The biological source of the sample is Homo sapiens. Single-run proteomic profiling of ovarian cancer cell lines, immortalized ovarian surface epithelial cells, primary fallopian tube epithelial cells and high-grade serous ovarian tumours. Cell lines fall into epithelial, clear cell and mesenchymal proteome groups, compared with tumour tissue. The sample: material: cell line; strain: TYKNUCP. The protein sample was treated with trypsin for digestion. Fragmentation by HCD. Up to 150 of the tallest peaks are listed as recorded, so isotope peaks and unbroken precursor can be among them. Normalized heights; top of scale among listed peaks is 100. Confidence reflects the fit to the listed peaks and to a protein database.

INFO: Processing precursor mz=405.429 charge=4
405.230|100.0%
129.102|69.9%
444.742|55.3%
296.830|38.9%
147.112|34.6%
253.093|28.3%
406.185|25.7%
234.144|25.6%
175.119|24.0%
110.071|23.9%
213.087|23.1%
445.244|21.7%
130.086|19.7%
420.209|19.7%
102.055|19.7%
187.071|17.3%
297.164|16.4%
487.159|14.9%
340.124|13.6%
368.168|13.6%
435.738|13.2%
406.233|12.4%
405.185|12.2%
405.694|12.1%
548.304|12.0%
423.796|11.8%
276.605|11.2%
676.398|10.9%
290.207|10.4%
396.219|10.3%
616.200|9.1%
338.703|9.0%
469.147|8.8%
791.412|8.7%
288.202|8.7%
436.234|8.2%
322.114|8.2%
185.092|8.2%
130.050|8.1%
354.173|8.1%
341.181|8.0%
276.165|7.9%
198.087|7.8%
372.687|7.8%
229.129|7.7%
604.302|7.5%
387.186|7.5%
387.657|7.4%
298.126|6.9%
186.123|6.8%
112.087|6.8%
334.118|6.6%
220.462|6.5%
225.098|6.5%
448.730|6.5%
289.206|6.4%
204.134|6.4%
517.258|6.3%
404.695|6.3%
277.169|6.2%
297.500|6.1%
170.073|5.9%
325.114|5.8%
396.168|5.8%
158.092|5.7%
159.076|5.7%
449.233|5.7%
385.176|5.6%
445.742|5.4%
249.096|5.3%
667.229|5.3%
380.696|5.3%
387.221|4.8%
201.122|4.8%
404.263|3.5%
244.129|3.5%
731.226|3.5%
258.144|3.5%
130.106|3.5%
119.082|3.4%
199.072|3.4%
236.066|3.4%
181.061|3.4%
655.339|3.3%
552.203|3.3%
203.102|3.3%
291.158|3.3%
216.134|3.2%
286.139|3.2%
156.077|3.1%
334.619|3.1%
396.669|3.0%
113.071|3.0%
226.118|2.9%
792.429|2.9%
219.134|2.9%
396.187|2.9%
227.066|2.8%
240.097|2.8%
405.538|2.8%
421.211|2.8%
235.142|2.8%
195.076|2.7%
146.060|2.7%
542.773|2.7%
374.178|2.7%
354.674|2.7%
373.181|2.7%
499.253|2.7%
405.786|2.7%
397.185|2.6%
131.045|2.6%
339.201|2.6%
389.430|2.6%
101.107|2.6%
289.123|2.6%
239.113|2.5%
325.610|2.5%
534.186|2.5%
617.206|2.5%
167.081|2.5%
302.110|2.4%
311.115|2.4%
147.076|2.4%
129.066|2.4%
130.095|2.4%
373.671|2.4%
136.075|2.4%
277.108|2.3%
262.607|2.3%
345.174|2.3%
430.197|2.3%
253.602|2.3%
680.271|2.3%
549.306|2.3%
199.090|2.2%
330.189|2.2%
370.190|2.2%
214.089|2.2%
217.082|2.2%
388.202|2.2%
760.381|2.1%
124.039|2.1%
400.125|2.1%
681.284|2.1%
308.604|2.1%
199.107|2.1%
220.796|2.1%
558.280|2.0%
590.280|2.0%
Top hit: DHSM(ox)EDPDKKGESK
Estimated probability: 0.99
Modifications: oxidation on M4; Elemental formula: C64H103N19O28S; Theoretical neutral mass: 1617.6941 Da; Intensity explained: 51%; Taxon: Homo sapiens; Order taken from the database: D1-H2, G11-E12
Assignments: 147.11 y1, 234.14 y2, 420.21 y4, 548.30 y5, 676.40 y6, 338.70 y6²⁺, 396.22 y7²⁺, 444.74 y8²⁺, 296.83 y8³⁺, 253.09 b2, 340.12 b3, 487.16 b4, 616.20 b5, 308.60 b5²⁺, 731.23 b6, 129.10 y1-H2O, 130.09 y1-NH3, 216.13 y2-H2O, 345.17 y3-H2O, 330.19 y6-NH3²⁺, 435.74 y8-H2O²⁺, 322.11 b3-H2O, 469.15 b4-H2O, 552.20 b5-CH4SO, 667.23 b6-CH4SO, 225.10 a2, 389.43 precursor-CH4SO⁴⁺, 159.08 internal-GE-CO, 185.09 internal-DP-CO, 186.12 internal-KG, 187.07 internal-GE, 199.07 internal-ES-H2O, 213.09 internal-DP, 217.08 internal-ES, 244.13 internal-DK, 341.18 internal-PDK, 655.34 internal-PDKKGE, 101.11 K immonium, 102.06 E immonium, 110.07 H immonium, 214.09 internal-DP M+1, 297.16 y8³⁺ M+1, 297.50 y8³⁺ M+2, 339.20 y6²⁺ M+1, 421.21 y4 M+1, 445.24 y8²⁺ M+1, 445.74 y8²⁺ M+2, 549.31 y5 M+1, 617.21 b5 M+1